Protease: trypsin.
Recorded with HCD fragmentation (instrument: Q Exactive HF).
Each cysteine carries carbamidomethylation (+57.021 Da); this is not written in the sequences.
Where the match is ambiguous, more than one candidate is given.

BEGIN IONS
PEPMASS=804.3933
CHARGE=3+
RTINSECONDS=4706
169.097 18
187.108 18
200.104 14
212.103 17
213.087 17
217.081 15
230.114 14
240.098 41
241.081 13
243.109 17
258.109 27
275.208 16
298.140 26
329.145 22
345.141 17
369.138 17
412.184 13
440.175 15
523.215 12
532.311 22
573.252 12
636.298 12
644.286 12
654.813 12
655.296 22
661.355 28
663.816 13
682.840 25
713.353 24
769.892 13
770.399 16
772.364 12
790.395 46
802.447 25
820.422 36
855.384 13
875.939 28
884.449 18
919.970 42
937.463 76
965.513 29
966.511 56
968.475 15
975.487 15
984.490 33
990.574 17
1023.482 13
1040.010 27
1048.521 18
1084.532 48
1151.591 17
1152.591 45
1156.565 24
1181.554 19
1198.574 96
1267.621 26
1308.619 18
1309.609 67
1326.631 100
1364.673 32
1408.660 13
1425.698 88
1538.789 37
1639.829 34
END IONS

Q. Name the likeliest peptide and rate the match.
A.
  VSEQEAQTLVQNFFEEQEKK, probability 99%

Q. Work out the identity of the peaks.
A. b2-18 169.10; b2 187.11; AQ internal 200.10; QT-18 internal 212.10; SE internal 217.08; QT internal 230.11; EQ-18 internal 240.10; QN internal 243.11; EQ internal 258.11; y2 275.21; b3-18 298.14; QEA internal 329.15; SEQ internal 345.14; y4 532.31; b5 573.25; b6 644.29; y10-18^2 654.81; y5 661.36; y10^2 663.82; y11^2 713.35; y12^2 769.89; y12^2 13C 770.40; y6 790.40; y13^2 820.42; b8-18 855.38; y14-17^2 875.94; y14^2 884.45; y15^2 919.97; y7 937.46; b9-18 968.48; y16-18^2 975.49; y16^2 984.49; y17-17^2 1040.01; y17^2 1048.52; y8 1084.53; y19^2 1156.57; y9-17 1181.55; y9 1198.57; y10-18 1308.62; y10-17 1309.61; y10 1326.63; y11 1425.70; y12 1538.79; y13 1639.83

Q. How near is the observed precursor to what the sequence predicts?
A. The error is -3.0 ppm, given a calculated m/z of 804.3957.